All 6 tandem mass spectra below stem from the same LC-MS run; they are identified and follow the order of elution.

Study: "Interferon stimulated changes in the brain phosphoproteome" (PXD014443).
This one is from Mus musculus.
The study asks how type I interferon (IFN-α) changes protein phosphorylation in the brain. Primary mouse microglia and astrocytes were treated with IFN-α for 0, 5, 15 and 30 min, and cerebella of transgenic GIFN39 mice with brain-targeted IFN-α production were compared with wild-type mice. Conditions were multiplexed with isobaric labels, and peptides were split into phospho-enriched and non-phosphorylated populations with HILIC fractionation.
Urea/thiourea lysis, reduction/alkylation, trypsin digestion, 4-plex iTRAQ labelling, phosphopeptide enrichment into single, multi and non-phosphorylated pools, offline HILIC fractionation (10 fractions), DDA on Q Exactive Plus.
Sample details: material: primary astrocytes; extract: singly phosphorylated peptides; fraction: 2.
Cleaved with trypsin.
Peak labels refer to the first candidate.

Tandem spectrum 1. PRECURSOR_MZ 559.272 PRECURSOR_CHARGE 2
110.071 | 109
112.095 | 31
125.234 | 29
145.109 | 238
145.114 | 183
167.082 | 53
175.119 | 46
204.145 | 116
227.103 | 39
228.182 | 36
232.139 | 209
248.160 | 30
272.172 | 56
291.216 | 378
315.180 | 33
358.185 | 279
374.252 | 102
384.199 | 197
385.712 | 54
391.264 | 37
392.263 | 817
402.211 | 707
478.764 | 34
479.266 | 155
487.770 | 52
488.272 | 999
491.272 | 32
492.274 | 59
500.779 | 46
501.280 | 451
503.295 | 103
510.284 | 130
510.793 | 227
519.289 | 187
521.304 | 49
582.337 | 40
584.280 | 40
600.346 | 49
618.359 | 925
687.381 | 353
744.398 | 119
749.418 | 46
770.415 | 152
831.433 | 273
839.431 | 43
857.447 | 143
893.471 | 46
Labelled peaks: cleaved tag 145.109 | a1 204.145 | internal PE 227.103 | b1 232.139 | y1 291.216 | b2-H2O 315.180 | y2-H2O 374.252 | y2 392.263 | b3-H3PO4 402.211 | y3-H2O 503.295 | prec-H3PO4++ 510.284 | y3 521.304 | y4-H2O 600.346 | y4 618.359 | y5-H3PO4 687.381
Match: (itraq4)-STS(ph)PETK(itraq4) [0.90]; (itraq4)-ST(ph)SPETK(itraq4) [0.05]
Same sequence; the site is what is uncertain.
Explained intensity: 50%

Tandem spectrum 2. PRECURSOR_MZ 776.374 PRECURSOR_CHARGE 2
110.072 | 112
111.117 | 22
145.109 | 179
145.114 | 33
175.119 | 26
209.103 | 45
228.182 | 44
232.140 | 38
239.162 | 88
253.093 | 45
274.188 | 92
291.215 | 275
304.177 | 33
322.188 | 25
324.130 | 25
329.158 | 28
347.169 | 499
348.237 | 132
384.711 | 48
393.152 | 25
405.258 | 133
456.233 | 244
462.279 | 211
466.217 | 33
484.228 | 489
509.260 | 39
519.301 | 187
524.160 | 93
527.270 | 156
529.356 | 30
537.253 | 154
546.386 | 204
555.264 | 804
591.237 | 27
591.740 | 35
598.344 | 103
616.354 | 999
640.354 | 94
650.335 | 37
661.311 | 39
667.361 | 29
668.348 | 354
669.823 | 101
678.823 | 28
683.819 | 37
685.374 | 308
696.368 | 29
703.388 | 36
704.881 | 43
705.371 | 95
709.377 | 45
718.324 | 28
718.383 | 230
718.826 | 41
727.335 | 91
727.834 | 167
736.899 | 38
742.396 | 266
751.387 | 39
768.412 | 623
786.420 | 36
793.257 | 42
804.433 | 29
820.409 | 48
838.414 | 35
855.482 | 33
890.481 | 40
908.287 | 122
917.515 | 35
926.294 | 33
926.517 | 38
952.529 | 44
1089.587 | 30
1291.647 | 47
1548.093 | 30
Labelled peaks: H immonium 110.072 | cleaved tag 145.109 | internal HA 209.103 | b1 232.140 | internal DH 253.093 | y1-NH3 274.188 | y1 291.215 | internal HAL 322.188 | internal DHA 324.130 | b2-H2O 329.158 | b2 347.169 | y2 348.237 | y3 405.258 | a3 456.233 | y4 462.279 | b3-H2O 466.217 | b3 484.228 | y5 519.301 | a4 527.270 | b4-H2O 537.253 | b4 555.264 | y6 616.354 | a5 640.354 | b5-H2O 650.335 | b5 668.348 | y7-H3PO4 685.374 | b6-H2O 751.387 | y8-H3PO4 786.420 | b7-H3PO4 838.414
Match: (itraq4)-SDHALTS(ph)PGGGGK(itraq4) [0.85]; (itraq4)-SDHALT(ph)SPGGGGK(itraq4) [0.10]
Same sequence; the site is what is uncertain.
Explained intensity: 63%

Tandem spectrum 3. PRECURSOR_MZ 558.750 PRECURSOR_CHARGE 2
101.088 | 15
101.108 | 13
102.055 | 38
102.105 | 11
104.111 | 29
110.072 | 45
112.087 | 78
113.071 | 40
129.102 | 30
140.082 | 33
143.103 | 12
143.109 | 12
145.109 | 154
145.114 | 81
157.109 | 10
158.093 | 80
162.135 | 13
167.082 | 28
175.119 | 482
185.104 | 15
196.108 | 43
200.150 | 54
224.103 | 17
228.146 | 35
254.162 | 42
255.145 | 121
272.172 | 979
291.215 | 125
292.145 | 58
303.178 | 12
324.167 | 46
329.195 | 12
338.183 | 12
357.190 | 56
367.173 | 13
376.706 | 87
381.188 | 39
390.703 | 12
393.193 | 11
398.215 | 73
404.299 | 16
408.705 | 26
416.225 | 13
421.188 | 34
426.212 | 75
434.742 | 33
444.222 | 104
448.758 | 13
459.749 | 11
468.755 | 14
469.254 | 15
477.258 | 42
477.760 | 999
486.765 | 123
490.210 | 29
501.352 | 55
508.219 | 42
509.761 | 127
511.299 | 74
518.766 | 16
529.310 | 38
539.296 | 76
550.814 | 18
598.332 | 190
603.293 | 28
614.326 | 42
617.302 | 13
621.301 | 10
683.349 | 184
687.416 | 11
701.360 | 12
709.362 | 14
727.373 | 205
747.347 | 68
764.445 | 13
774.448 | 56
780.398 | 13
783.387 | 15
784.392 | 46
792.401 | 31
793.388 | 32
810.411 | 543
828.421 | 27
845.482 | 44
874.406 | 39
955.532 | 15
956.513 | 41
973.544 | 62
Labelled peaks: E immonium 102.055 | R-NH3 immonium 112.087 | cleaved tag 145.109 | y1-H2O 157.109 | y1-NH3 158.093 | y1 175.119 | y2-H2O 254.162 | y2-NH3 255.145 | y2 272.172 | b1 292.145 | b2-CH4SO 357.190 | a2 393.193 | y4-H3PO4 398.215 | b2 421.188 | b3-CH4SO 444.222 | b3-H2O 490.210 | b3 508.219 | prec-H3PO4++ 509.761 | y5-H3PO4 511.299 | y6-H3PO4 598.332 | b4-H2O 603.293 | b5-CH4SO 614.326 | b4 621.301 | y7-H3PO4 727.373 | b6-H3PO4 747.347
Match: (itraq4)-M(ox)ESLGS(ph)PR [0.99]
Explained intensity: 46% | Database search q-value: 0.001

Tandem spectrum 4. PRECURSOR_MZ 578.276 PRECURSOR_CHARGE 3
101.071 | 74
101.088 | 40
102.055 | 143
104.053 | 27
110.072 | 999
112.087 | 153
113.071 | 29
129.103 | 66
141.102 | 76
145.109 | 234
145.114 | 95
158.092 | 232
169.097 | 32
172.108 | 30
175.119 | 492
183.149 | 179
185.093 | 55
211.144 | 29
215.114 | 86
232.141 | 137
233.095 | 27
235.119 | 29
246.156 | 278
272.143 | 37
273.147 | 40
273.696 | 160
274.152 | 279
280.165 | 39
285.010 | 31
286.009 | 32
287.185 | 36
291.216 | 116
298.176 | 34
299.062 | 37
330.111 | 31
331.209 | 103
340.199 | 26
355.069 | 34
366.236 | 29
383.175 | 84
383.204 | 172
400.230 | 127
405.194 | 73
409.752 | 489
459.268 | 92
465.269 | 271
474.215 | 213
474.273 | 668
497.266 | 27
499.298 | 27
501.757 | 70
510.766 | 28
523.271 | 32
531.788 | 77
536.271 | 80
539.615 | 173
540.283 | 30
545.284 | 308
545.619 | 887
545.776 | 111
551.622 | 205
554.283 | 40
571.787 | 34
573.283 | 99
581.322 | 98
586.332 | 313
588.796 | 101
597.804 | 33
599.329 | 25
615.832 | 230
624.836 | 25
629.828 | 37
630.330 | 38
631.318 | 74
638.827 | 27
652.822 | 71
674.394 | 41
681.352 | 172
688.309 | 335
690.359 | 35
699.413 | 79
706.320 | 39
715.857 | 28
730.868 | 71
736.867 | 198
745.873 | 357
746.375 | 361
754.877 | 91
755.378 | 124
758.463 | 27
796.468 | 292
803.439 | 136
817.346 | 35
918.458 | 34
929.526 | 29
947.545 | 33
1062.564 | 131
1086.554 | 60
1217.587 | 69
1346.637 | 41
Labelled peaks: Q immonium 101.071 | E immonium 102.055 | M immonium 104.053 | R-NH3 immonium 112.087 | cleaved tag 145.109 | y1-NH3 158.092 | y1 175.119 | y2-NH3 215.114 | y2 232.141 | a1 246.156 | b1 274.152 | y3 331.209 | y5++ 366.236 | b2 405.194 | y6++ 409.752 | y4 459.268 | y7-H2O++ 465.269 | b3-H3PO4 474.215 | y7++ 474.273 | y8-NH3++ 523.271 | y8++ 531.788 | prec-H3PO4+++ 545.619 | b4-H3PO4 573.283 | y9++ 581.322 | b8-H3PO4++ 588.796 | y10-H3PO4++ 615.832 | b9-H3PO4++ 652.822 | y11-H3PO4++ 681.352 | b5-H3PO4 688.309 | b11-H3PO4++ 730.868 | b6-H3PO4 817.346 | y7-H2O 929.526 | y7 947.545 | y8 1062.564
Match: (itraq4)-EMS(ph)VDESK(itraq4)QVGR [0.99]
Explained intensity: 50% | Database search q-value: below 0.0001

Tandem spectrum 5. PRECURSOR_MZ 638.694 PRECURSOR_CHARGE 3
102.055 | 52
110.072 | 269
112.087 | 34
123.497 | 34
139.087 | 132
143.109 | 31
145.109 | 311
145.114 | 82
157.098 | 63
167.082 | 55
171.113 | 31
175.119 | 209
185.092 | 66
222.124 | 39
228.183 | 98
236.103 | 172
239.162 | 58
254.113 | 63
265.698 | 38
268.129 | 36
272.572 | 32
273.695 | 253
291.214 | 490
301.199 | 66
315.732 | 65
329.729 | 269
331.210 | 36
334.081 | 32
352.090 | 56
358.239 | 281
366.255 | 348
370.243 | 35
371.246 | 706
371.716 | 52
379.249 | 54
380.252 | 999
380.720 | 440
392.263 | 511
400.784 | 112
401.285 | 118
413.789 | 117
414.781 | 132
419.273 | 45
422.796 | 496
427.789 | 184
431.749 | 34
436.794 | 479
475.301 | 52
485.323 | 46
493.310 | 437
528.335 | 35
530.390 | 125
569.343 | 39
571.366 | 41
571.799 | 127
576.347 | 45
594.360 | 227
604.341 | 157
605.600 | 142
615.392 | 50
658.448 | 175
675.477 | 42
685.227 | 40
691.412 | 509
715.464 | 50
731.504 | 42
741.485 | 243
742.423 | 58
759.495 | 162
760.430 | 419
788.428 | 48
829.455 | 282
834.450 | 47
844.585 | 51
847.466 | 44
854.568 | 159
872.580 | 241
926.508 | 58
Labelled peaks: cleaved tag 145.109 | internal PS-CO 157.098 | internal PS-H2O 167.082 | internal PS 185.092 | b2++ 265.698 | y1 291.214 | b3++ 329.729 | internal PSS(ph)-H2O 334.081 | internal PSS(ph) 352.090 | b4-H2O++ 371.246 | b4++ 380.252 | y6-H3PO4++ 380.720 | y2 392.263 | b5-H2O++ 427.789 | b5++ 436.794 | y3-H2O 475.301 | b6++ 485.323 | y3 493.310 | b2 530.390 | y4-H2O 576.347 | y4 594.360 | internal K(itraq4)QTL 615.392 | b3 658.448 | y5 691.412 | a4 731.504 | b4-H2O 741.485 | b4 759.495 | y6-H3PO4 760.430 | a5 844.585 | y7-H3PO4 847.466 | b5-H2O 854.568 | b5 872.580
Match: (itraq4)-IK(itraq4)QTLPSS(ph)PTTTK(itraq4) [0.90]; (itraq4)-IK(itraq4)QTLPS(ph)SPTTTK(itraq4) [0.05]
Same sequence; the site is what is uncertain.
Explained intensity: 62%

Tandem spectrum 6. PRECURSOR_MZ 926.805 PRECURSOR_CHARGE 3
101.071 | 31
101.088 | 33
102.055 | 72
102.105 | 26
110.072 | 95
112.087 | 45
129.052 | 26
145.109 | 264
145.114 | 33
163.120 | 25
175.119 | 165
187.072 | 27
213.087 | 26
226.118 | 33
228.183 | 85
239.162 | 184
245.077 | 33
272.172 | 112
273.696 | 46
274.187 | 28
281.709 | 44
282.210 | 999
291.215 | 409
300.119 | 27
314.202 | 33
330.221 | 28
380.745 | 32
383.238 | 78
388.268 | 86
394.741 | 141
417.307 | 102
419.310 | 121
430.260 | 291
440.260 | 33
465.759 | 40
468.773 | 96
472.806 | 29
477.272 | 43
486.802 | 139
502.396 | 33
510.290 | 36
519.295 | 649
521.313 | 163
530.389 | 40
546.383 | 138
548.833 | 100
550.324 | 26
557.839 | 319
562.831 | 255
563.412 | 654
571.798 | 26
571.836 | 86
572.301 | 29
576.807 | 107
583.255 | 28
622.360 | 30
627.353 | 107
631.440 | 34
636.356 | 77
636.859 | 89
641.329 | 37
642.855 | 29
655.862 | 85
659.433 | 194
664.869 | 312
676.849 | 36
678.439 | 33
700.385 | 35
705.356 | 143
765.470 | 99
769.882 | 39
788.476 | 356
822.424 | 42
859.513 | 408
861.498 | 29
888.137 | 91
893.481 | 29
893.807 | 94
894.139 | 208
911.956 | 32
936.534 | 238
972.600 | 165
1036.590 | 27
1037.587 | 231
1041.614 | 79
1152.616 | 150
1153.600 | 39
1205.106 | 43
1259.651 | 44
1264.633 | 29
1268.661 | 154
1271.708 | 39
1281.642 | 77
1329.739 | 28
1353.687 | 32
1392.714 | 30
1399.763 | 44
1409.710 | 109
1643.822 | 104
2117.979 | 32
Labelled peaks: E immonium 102.055 | cleaved tag 145.109 | internal EG 187.072 | internal ED 245.077 | y2-NH3++ 273.696 | y1-NH3 274.187 | y2++ 282.210 | y1 291.215 | b3++ 330.221 | y4++ 383.238 | b4++ 394.741 | b1 417.307 | b5++ 430.260 | y5++ 440.260 | y6++ 468.773 | b6++ 486.802 | a2 502.396 | y7-H2O++ 510.290 | y7++ 519.295 | b7-H3PO4++ 521.313 | b2 530.389 | y2-NH3 546.383 | y2 563.412 | b8-H3PO4++ 571.836 | y8++ 576.807 | a3 631.440 | b9-H3PO4++ 636.356 | b9-H3PO4++ isotope 636.859 | y9++ 641.329 | b3 659.433 | b10-H3PO4++ 664.869 | y10++ 676.849 | y3 678.439 | b11-H3PO4++ 700.385 | y11++ 705.356 | y4 765.470 | y12++ 769.882 | b4 788.476 | b13-H3PO4++ 822.424 | b5 859.513 | y5-H2O 861.498 | prec-H3PO4+++ 894.139 | y6 936.534 | b6 972.600 | y7 1037.587 | b7-H3PO4 1041.614 | y8 1152.616 | y9-NH3 1264.633 | b9-H3PO4 1271.708 | y9 1281.642 | b11-H3PO4 1399.763 | y11 1409.710 | b13-H3PO4 1643.822
Match: (itraq4)-K(itraq4)LEEALS(ph)TEGAEDTGNSDK(itraq4)K(itraq4) [0.98]
Explained intensity: 72% | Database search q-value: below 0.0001